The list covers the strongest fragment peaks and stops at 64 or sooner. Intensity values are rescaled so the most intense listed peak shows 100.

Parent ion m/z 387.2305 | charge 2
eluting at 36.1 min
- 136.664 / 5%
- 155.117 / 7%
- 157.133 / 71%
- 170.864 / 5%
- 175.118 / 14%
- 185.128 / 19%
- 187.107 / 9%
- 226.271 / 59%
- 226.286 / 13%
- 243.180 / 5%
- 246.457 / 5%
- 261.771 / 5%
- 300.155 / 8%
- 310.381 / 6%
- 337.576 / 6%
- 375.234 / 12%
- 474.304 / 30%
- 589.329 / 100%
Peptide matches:
1. ALDVVTR, fairly confident, 95%
Modifications: none | Molecular formula: C33H60N10O11 | Precursor mass error: +2.8 ppm | Explained intensity: 67% | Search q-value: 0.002 | From protein: Uncharacterized protein (CHLRE_12g513500v5, A0A2K3D3K4) | Residues: 471-477 | Species: Chlamydomonas reinhardtii | Neutral mass: 772.446 Da
Ions assigned:
- 136.664 / 5% = unassigned
- 155.117 / 7% = unassigned
- 157.133 / 71% = a2
- 170.864 / 5% = unassigned
- 175.118 / 14% = y1
- 185.128 / 19% = b2
- 187.107 / 9% = unassigned
- 226.271 / 59% = unassigned
- 226.286 / 13% = unassigned
- 243.180 / 5% = unassigned
- 246.457 / 5% = unassigned
- 261.771 / 5% = unassigned
- 300.155 / 8% = b3
- 310.381 / 6% = unassigned
- 337.576 / 6% = unassigned
- 375.234 / 12% = y3
- 474.304 / 30% = y4
- 589.329 / 100% = y5

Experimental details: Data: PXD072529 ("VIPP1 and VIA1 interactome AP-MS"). The study's record names Synechocystis sp. PCC 6803 and Chlamydomonas reinhardtii. Sample details: extract: co-immunoprecipitation eluate, in-gel trypsin digest. Cleaved with trypsin. Fragmentation technique: HCD.